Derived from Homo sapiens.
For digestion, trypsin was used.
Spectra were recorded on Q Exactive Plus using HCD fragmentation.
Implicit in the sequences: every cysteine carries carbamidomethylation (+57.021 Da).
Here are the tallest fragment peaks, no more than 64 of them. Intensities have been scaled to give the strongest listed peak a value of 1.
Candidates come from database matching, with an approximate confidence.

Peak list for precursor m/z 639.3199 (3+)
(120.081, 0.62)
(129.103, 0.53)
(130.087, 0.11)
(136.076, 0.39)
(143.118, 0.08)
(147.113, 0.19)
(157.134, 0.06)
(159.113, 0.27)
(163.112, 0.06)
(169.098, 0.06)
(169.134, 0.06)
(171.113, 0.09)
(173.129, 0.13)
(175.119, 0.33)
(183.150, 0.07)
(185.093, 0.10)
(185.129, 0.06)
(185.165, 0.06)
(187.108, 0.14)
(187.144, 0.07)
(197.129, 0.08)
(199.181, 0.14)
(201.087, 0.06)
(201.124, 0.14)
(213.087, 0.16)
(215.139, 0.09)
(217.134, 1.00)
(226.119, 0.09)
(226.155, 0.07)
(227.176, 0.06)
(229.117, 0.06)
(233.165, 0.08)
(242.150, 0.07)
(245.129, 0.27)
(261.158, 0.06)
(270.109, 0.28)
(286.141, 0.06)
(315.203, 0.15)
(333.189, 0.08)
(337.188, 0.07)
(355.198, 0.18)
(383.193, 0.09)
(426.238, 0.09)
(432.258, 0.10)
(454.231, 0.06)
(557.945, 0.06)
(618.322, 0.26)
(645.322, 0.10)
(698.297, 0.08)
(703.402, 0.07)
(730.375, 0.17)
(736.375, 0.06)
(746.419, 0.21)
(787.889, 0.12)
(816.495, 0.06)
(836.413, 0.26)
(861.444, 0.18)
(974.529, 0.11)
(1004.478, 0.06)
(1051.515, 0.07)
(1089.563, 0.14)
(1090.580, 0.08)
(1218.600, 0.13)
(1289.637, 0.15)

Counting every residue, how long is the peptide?
Its length is 18 residues.

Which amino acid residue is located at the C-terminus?
R, that is, arginine.

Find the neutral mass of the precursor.
From (m/z − 1.00728) × 3 we get 1914.938 Da.

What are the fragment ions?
{"F immonium": 120.08, "int. GL-CO": 143.12, "int. LA-CO": 157.13, "int. VS-CO": 159.11, "int. VS-H2O": 169.10, "int. GL": 171.11, "y1": 175.12, "int. PD-CO": 185.09, "int. LA": 185.13, "int. VS": 187.11, "int. AE": 201.09, "int. DI-CO": 201.12, "int. PD": 213.09, "a2": 217.13, "int. DI": 229.12, "int. GLA": 242.15, "b2": 245.13, "int. PDG": 270.11, "int. DGL": 286.14, "y3": 333.19, "int. PDGL": 383.19, "y4": 432.26, "int. PDGLA": 454.23, "y16+++": 557.95, "y6": 618.32, "y12++": 645.32, "y14++": 730.38, "y7": 746.42, "y15++": 787.89, "y16++": 836.41, "y8": 861.44, "y9": 974.53, "y10": 1089.56, "y11": 1218.60, "y12": 1289.64}

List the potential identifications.
* PFPDGLAEDIDKGEVSAR (99%)